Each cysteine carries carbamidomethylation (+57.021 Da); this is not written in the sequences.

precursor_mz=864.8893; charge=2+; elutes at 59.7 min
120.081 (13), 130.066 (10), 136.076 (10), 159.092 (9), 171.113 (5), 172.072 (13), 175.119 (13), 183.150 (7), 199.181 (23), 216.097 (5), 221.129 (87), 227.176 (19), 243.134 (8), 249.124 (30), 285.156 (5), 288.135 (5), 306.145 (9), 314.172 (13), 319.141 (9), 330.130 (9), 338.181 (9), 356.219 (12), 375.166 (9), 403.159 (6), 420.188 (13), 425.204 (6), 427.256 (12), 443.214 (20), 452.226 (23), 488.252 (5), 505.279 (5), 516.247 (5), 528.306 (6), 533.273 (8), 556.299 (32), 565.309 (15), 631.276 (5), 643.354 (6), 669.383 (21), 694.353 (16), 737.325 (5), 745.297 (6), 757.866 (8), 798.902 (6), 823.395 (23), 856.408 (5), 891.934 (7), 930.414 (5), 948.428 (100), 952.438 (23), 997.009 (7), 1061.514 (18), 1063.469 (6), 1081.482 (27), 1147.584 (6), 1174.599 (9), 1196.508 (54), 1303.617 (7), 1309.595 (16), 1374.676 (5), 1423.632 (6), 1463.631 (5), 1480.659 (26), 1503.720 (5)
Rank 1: TFGNLDEEEEINYR
Assignment confidence: 0.99
Next best: none close
Calculated monoisotopic mass: 1727.7639 Da; Precursor mass error: +0.1 ppm; Cleavages seen: 12 of 13; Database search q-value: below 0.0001; Source protein: Photosystem II stability/assembly factor HCF136 (HCF, D7FML1); Position in protein: 145-158; Protein's organism: Ectocarpus siliculosus
Peak assignments: [(175.119, "y1"), (338.181, "y2"), (452.226, "y3"), (565.309, "y4"), (694.353, "y5"), (823.395, "y6"), (952.438, "y7"), (1081.482, "y8"), (1196.508, "y9"), (1309.595, "y10"), (1423.632, "y11"), (1480.659, "y12"), (249.124, "b2"), (306.145, "b3"), (420.188, "b4"), (533.273, "b5"), (1063.469, "y8-H2O"), (1463.631, "y12-NH3"), (288.135, "b3-H2O"), (403.159, "b4-NH3"), (516.247, "b5-NH3"), (631.276, "b6-NH3"), (221.129, "a2"), (505.279, "a5"), (172.072, "int GN"), (243.134, "int EI"), (285.156, "int GNL"), (319.141, "int FGN"), (120.081, "imm(F)"), (136.076, "imm(Y)")]
Likely interfering peptide: IIEAELIPNSTSEEGK/2 at m/z 865.45, with b2 227.176, b3 356.219, b4 427.256, b5 556.299, b6 669.383, y9 948.428, y10 1061.514, y11 1174.599, y13 1374.676, y14 1503.720

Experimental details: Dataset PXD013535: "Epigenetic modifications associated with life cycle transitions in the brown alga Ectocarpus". Organism: Ectocarpus siliculosus. Sample conditions: strain: Ec32; material: histones from isolated nuclei; extract: acid-extracted histones, SDS-PAGE gel band, protease digest. The digest was prepared with trypsin. Spectra from Q Exactive HF-X, fragmentation method HCD.